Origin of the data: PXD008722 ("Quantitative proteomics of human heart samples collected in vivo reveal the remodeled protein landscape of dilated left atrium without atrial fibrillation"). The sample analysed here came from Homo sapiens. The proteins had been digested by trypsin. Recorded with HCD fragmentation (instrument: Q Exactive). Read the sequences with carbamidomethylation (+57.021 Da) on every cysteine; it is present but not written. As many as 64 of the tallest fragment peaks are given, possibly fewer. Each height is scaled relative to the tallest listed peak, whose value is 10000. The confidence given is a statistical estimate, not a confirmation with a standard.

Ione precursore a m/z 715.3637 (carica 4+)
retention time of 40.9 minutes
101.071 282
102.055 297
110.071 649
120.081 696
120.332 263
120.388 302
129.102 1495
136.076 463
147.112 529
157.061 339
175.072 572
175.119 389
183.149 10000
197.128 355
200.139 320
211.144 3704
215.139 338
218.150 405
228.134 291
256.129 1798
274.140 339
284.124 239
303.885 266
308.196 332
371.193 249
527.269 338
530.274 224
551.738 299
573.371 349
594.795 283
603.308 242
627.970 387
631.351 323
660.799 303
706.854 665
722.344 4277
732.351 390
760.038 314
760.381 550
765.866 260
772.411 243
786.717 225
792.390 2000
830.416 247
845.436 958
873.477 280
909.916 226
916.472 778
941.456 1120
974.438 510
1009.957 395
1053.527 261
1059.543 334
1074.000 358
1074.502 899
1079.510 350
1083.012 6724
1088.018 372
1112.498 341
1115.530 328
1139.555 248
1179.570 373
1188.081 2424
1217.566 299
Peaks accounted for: 147.11 -> y1 | 218.15 -> y2 | 603.31 -> y5 | 732.35 -> y6 | 845.44 -> y7 | 916.47 -> y8 | 1053.53 -> y9 | 527.27 -> y9(2+) | 941.46 -> y16(2+) | 627.97 -> y16(3+) | 1083.01 -> y19(2+) | 722.34 -> y19(3+) | 1139.56 -> y20(2+) | 760.04 -> y20(3+) | 1188.08 -> y21(2+) | 792.39 -> y21(3+) | 175.07 -> b2 | 274.14 -> b3 | 371.19 -> b4 | 129.10 -> y1-H2O | 200.14 -> y2-H2O | 1074.00 -> y19-H2O(2+) | 1074.50 -> y19-NH3(2+) | 1179.57 -> y21-NH3(2+) | 157.06 -> b2-H2O | 256.13 -> b3-H2O | 183.15 -> PI-CO internal | 197.13 -> VP internal | 211.14 -> PI internal | 284.12 -> PAD internal | 308.20 -> PIP internal | 101.07 -> immonium Q | 102.06 -> immonium E | 110.07 -> immonium H
Putative IDs: {"SSVPIPIPADTRDNEVNHALEQQEAK": "very high"}
Formula: C121H196N36O44
Theoretical neutral mass: 2857.4206 Da
Error: +1.8 ppm
Protein: Myopalladin (MYPN, Q86TC9)
Residues: 209-234
Measured neutral mass: 2857.426 Da
Stretches of unproven order: P8-D10, T11-N17, Q22-E24